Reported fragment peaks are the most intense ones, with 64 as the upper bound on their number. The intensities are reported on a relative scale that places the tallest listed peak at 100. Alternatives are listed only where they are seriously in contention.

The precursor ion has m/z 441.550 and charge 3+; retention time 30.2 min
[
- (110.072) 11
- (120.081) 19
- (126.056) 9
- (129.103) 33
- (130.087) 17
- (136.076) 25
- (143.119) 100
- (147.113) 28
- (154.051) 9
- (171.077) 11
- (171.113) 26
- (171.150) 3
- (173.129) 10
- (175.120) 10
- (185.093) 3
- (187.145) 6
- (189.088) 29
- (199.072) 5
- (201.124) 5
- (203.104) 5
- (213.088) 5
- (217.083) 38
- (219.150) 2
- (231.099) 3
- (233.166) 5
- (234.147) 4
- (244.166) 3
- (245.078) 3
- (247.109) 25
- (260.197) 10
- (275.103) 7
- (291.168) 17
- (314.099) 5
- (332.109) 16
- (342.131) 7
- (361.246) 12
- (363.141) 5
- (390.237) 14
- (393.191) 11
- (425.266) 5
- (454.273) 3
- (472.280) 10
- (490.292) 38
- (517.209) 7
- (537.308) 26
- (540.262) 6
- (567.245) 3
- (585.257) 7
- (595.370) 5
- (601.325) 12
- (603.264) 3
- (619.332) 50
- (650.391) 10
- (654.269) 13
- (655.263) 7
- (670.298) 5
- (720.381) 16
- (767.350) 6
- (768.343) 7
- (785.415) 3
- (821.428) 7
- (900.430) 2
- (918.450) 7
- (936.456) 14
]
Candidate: GLSEDTTEETLK (prob. 0.99)
Elemental formula: C54H91N13O25
Explained intensity: 63%
Bonds covered: 9 of 11
Species: Homo sapiens
Neutral mass: 1321.628 Da
Order not shown by the fragments: G1-L2, S3-E4
Identified fragments: 147.113: y(1) | 260.197: y(2) | 361.246: y(3) | 490.292: y(4) | 619.332: y(5) | 720.381: y(6) | 821.428: y(7) | 936.456: y(8) | 171.113: b(2) | 603.264: b(6) | 129.103: y(1)-H2O | 130.087: y(1)-NH3 | 472.280: y(4)-H2O | 601.325: y(5)-H2O | 918.450: y(8)-H2O | 585.257: b(6)-H2O | 143.119: a(2) | 173.129: int(LS-CO) | 185.093: int(TT-H2O) | 189.088: int(SE-CO) | 199.072: int(SE-H2O) | 201.124: int(LS) | 203.104: int(TT) | 213.088: int(TE-H2O) | 217.083: int(SE) | 231.099: int(TE) | 245.078: int(ED) | 314.099: int(SED-H2O) | 332.109: int(SED)

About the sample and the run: Species: Homo sapiens. Enzymatic digestion was performed using trypsin. Fragmentation was done with HCD.